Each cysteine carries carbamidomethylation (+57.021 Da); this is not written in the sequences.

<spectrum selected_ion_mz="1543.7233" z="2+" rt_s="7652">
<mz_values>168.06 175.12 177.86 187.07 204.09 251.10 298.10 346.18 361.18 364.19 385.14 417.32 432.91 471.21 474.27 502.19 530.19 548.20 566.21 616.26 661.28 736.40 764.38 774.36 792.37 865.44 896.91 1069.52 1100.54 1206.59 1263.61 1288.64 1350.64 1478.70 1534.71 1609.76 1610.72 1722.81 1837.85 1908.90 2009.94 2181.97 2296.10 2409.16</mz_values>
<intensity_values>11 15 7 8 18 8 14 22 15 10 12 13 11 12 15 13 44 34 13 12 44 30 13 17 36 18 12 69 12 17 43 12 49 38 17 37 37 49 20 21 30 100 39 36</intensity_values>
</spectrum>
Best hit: EGESYLLIGDTADLMQSGHGFEYVLGER
Confidence: 0.99
Could also be: none close
Modified residues: none | Mass error: -0.6 ppm | Explained intensity: 74% | Backbone bonds with an ion: 19 of 27 | Protein match: LOW QUALITY PROTEIN: complement C3 (LOC106586139, A0A1S3PMF1)
Matched peaks: 2181.97 -> y20; 1069.52 -> y9; 1722.81 -> y15; 1350.64 -> y12; 661.28 -> b6-H2O; 1263.61 -> y11; 1478.70 -> y13; 1609.76 -> y14; 792.37 -> b7; 548.20 -> b5-H2O; 2009.94 -> y18; 736.40 -> y6; 346.18 -> internal-SYL-H2O; 1908.90 -> y17; 1837.85 -> y16; 865.44 -> y7; 1206.59 -> y10; 774.36 -> b7-H2O; 1534.71 -> prec-H2O++; 474.27 -> y4; 175.12 -> y1; 361.18 -> y3; 298.10 -> b3-H2O; 566.21 -> b5; 764.38 -> a7; 385.14 -> b4-H2O; 364.19 -> internal-SYL; 187.07 -> b2; 251.10 -> internal-SY

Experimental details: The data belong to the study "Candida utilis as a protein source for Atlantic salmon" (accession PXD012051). Species sampled: Salmo salar. Sample conditions: material: blood plasma. Enzyme used for proteolysis: trypsin. The spectra were recorded on Q Exactive.